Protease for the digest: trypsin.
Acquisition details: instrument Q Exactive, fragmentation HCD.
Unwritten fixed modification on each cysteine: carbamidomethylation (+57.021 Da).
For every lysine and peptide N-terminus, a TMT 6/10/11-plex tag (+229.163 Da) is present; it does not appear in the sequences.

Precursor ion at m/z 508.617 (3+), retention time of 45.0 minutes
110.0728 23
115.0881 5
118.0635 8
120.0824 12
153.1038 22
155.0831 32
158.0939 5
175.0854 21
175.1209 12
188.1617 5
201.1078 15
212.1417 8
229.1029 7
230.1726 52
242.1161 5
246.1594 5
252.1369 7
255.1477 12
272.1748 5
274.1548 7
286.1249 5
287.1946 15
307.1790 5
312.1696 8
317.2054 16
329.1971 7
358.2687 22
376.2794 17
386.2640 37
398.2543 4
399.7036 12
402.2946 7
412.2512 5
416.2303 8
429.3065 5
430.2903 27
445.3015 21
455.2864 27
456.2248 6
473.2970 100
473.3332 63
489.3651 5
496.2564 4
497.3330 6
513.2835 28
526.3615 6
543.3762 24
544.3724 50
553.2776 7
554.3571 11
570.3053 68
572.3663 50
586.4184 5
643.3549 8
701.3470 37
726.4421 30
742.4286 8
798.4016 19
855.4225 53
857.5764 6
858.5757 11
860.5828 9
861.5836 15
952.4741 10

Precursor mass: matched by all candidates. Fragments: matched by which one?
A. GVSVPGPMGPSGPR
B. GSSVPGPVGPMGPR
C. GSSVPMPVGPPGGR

GVSVPGPMGPSGPR, choice A. Count of matched b and y ions: 16 for A, 4 for B and 2 for C.

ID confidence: 0.99
Peak annotations: {"int. PG": 155.0831, "y1-17": 158.0939, "y1": 175.1209, "int. PM-28": 201.1078, "int. PM": 229.1029, "whole tag": 230.1726, "int. GPS": 242.1161, "int. PGP": 252.1369, "y2-17": 255.1477, "y2": 272.1748, "int. GPM": 286.1249, "b1": 287.1946, "y3-17": 312.1696, "y3": 329.1971, "a2": 358.2687, "b2": 386.2640, "y8^2+": 399.7036, "y4": 416.2303, "a3": 445.3015, "b3-18": 455.2864, "b3": 473.2970, "y5-17": 496.2564, "y5": 513.2835, "a4": 544.3724, "y6-17": 553.2776, "b4-18": 554.3571, "y6": 570.3053, "b4": 572.3663, "y7": 701.3470, "b6": 726.4421, "y8": 798.4016, "y9": 855.4225, "y10": 952.4741}